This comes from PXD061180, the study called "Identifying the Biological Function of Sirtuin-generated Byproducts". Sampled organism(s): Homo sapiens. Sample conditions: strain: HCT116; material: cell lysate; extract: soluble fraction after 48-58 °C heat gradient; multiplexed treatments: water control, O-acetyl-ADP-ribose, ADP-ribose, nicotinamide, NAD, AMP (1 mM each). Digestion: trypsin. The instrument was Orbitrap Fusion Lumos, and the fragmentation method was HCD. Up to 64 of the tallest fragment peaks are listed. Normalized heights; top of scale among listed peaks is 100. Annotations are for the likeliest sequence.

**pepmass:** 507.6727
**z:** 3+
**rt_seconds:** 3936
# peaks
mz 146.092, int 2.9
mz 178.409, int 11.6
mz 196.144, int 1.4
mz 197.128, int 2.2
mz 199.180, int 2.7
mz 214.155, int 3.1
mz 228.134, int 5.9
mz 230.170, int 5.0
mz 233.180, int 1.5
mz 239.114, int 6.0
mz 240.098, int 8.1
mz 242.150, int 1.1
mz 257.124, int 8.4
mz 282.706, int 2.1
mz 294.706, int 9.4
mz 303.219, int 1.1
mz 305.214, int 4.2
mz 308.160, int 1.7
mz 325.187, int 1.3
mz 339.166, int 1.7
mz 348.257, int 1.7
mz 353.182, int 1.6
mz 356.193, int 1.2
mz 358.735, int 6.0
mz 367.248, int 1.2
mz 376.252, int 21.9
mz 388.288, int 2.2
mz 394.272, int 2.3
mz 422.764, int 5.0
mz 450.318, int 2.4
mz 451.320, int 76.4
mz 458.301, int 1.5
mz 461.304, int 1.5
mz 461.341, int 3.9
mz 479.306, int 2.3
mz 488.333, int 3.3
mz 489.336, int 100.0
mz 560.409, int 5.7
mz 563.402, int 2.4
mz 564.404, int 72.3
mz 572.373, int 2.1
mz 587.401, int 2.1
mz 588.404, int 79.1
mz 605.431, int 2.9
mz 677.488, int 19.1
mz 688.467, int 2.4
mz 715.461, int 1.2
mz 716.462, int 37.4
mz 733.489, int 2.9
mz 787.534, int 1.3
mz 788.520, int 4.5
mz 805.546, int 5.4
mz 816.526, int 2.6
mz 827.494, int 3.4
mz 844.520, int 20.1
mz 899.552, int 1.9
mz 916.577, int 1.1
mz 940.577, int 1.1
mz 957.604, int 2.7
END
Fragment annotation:
  214.155 int QL-CO
  228.134 int VQ
  242.150 int QL
  257.124 int QQ
  282.706 y2++
  305.214 cleaved tag
  348.257 a1
  356.193 int VQQ
  376.252 b1
  451.320 y1
  461.341 a2
  489.336 b2
  560.409 a3
  564.404 y2
  588.404 b3
  677.488 y3
  688.467 a4
  716.462 b4
  787.534 y4-H2O
  788.520 y4-NH3
  805.546 y4
  816.526 a5
  827.494 b5-NH3
  844.520 b5
  916.577 y5-NH3
  940.577 b6-NH3
  957.604 b6
Candidate: (+304.21)-ALVQQLIK(+304.21)
Estimated confidence: 99%
Runners-up: none found
Modifications: a TMTpro tag on the N-terminus and a TMTpro tag on K8
Molecular formula: C58[13C]14H127N13[15N]4O17
Monoisotopic mass: 1519.9947 Da
Mass error: +1.0 ppm
Matched intensity: 83%
Source protein: Serine/threonine-protein phosphatase 6 regulatory subunit 3 (PPP6R3, Q5H9R7)
Position in protein: 479-486